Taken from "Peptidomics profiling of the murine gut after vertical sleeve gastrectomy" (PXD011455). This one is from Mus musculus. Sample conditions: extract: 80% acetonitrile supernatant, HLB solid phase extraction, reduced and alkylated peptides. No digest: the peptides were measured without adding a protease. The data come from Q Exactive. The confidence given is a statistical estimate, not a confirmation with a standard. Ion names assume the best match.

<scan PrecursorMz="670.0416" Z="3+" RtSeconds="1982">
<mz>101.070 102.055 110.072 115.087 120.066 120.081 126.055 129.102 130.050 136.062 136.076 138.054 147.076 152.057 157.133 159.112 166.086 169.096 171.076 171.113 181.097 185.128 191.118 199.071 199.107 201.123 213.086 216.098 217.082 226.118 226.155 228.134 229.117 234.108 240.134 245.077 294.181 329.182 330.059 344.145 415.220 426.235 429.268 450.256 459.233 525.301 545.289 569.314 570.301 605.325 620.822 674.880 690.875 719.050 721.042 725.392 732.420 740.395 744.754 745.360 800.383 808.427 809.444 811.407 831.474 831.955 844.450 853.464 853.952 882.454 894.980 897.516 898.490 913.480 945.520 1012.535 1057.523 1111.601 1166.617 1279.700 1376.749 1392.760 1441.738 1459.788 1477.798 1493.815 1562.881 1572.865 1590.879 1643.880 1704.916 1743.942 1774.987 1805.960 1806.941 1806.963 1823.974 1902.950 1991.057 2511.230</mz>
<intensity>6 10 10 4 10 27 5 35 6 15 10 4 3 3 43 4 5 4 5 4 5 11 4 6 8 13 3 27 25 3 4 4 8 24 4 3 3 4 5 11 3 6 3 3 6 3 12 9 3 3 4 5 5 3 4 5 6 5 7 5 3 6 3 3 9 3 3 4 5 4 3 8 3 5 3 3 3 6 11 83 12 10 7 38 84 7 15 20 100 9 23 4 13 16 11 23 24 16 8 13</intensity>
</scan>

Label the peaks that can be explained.
y1 +T 120.07, y2 +N 234.11, y5 +PTI 545.29, y16 1823.97, b2 +AI 185.13, b13^2 732.42, b15^2 +PT 831.47, b16 +I 1774.99, y1-H2O 102.06, y2-H2O 216.10, y2-NH3 217.08, y3-H2O 329.18, y16-H2O 1805.96, y16-NH3 1806.96, b15-H2O 1643.88, a2 157.13, internal-PTIN 426.24, Q immonium 101.07

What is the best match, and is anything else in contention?
AIPPKKNQDKTEIPTINT
Confidence: 0.85
Alternatives: none

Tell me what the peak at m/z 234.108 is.
The signal at m/z 234.108 corresponds to y2, namely the last 2 residues (NT), charge 1+.

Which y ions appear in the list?
y1, y2, y5 and y16.

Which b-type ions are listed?
b2, b13, b15 and b16.